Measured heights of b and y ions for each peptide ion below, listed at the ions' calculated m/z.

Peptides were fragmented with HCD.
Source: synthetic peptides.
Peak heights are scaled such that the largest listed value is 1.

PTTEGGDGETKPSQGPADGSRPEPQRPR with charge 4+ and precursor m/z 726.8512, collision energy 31
199.108 0.572 (b2+)
272.172 0.044 (y2+)
300.155 0.093 (b3+)
327.196 0.049 (y5++)
429.198 0.225 (b4+)
486.219 0.045 (b5+)
507.262 0.042 (y14+++)
590.321 0.780 (y10++)
611.310 0.572 (y17+++)
653.384 0.094 (y5+)
654.008 0.115 (y18+++)
658.268 0.146 (b7+)
675.975 0.051 (b21+++)
683.353 0.042 (y12++)
687.691 0.196 (y19+++)
693.313 0.037 (b14++)
731.879 0.206 (y13++)
749.712 0.322 (y21+++)
760.390 0.363 (y14++)
788.055 0.071 (y22+++)
807.062 0.284 (y23+++)
824.419 0.078 (y15++)
826.069 0.749 (y24+++)
844.332 0.116 (b9+)
867.935 0.100 (y16++)
869.083 0.395 (y25+++)
902.766 1.000 (y26+++)
916.462 0.922 (y17++)
936.448 0.498 (y27+++)
945.380 0.163 (b10+)
1031.033 0.038 (y19++)
1073.475 0.087 (b11+)

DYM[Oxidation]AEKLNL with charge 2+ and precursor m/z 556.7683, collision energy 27
132.102 0.226 (y1+)
246.145 0.252 (y2+)
279.098 0.311 (b2+)
359.229 0.048 (y3+)
377.657 0.015 (b6++)
417.723 0.535 (y7++)
426.133 0.546 (b3+)
434.199 0.044 (b7++)
487.324 0.232 (y4+)
491.221 0.133 (b8++)
497.170 0.136 (b4+)
499.255 0.168 (y8++)
616.366 0.318 (y5+)
626.213 0.168 (b5+)
687.404 1.000 (y6+)
754.308 0.059 (b6+)
834.439 0.668 (y7+)
867.392 0.322 (b7+)
981.435 0.216 (b8+)

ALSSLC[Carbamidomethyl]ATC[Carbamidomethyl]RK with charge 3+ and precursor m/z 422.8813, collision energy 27
147.113 0.227 (y1+)
185.128 0.135 (b2+)
303.214 0.018 (y2+)
398.184 0.156 (y6++)
454.726 0.172 (y7++)
463.245 0.021 (y3+)
498.242 0.167 (y8++)
541.758 1.000 (y9++)
564.292 0.099 (y4+)
598.300 0.102 (y10++)
635.329 0.158 (y5+)
795.360 0.188 (y6+)
908.444 0.022 (y7+)

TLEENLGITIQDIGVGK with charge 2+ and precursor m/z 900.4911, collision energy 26
147.113 0.021 (y1+)
204.134 0.217 (y2+)
215.139 0.138 (b2+)
303.203 0.043 (y3+)
344.182 0.092 (b3+)
360.224 0.302 (y4+)
473.224 0.070 (b4+)
473.308 0.101 (y5+)
587.267 0.099 (b5+)
588.335 0.119 (y6+)
700.351 0.235 (b6+)
716.394 0.182 (y7+)
728.904 0.017 (y14++)
757.373 0.079 (b7+)
793.425 0.049 (y15++)
829.478 0.162 (y8+)
849.967 0.014 (y16++)
870.457 0.107 (b8+)
930.525 0.775 (y9+)
971.504 0.034 (b9+)
1043.609 0.176 (y10+)
1084.589 0.023 (b10+)
1100.631 1.000 (y11+)
1212.647 0.007 (b11+)
1213.715 0.188 (y12+)
1327.758 0.172 (y13+)
1440.758 0.028 (b13+)
1456.801 0.102 (y14+)
1585.843 0.067 (y15+)
1596.848 0.028 (b15+)

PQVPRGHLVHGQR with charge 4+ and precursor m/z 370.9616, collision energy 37
175.119 0.632 (y1+)
226.119 0.399 (b2+)
249.133 0.647 (y4++)
298.667 0.040 (y5++)
303.178 0.073 (y2+)
360.199 1.000 (y3+)
386.220 0.031 (y10+++)
386.714 0.183 (b7++)
497.258 0.984 (y4+)
561.320 0.144 (b10++)
578.826 0.379 (y10++)
596.326 0.371 (y5+)
628.360 0.029 (y11++)
709.410 0.057 (y6+)
772.421 0.280 (b7+)
903.491 0.126 (y8+)

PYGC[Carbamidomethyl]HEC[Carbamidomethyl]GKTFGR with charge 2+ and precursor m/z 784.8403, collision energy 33
175.119 0.240 (y1+)
261.123 0.234 (b2+)
546.256 0.516 (y9++)
654.782 0.923 (y11++)
665.373 0.369 (y6+)
736.314 1.000 (y12++)
825.404 0.465 (y7+)
954.446 0.527 (y8+)
1091.505 0.479 (y9+)
1308.557 0.442 (y11+)

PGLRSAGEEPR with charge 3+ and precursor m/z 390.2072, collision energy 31
136.589 0.006 (y2++)
155.081 0.030 (b2+)
175.119 0.101 (y1+)
212.637 0.017 (b4++)
256.153 0.014 (b5++)
272.172 0.425 (y2+)
291.672 0.011 (b6++)
384.704 0.052 (b8++)
401.214 0.038 (y3+)
449.225 0.034 (b9++)
451.228 0.018 (y8++)
507.770 0.093 (y9++)
511.299 0.012 (b5+)
530.257 0.018 (y4+)
536.281 1.000 (y10++)
587.278 0.051 (y5+)
639.357 0.025 (b7+)
658.315 0.025 (y6+)
745.348 0.047 (y7+)
768.400 0.040 (b8+)

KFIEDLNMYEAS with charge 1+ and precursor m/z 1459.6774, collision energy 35
276.171 0.303 (b2+)
389.255 0.560 (b3+)
518.297 0.529 (b4+)
633.324 1.000 (b5+)
746.408 0.859 (b6+)
860.451 0.510 (b7+)
991.492 0.420 (b8+)

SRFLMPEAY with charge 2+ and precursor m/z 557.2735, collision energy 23
182.081 0.576 (y1+)
244.140 0.014 (b2+)
253.118 0.346 (y2+)
318.170 0.008 (b5++)
366.697 0.050 (b6++)
382.161 0.011 (y3+)
391.209 0.007 (b3+)
431.218 0.121 (b7++)
466.737 0.517 (b8++)
479.214 0.651 (y4+)
504.293 0.104 (b4+)
610.254 0.072 (y5+)
635.333 1.000 (b5+)
732.386 0.009 (b6+)
861.429 0.672 (b7+)
870.407 0.009 (y7+)
932.466 0.779 (b8+)

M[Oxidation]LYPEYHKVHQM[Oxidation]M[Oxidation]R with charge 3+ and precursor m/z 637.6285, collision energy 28
175.119 0.007 (y1+)
261.127 0.214 (b2+)
367.657 0.010 (y5++)
417.191 0.010 (y6++)
424.190 0.308 (b3+)
481.239 0.012 (y7++)
549.768 0.024 (y8++)
589.289 0.022 (b9++)
597.248 0.018 (y4+)
631.300 0.073 (y9++)
695.821 0.017 (y10++)
734.307 0.044 (y5+)
744.348 1.000 (y11++)
825.879 0.391 (y12++)
833.376 0.029 (y6+)
882.421 0.042 (y13++)
961.471 0.014 (y7+)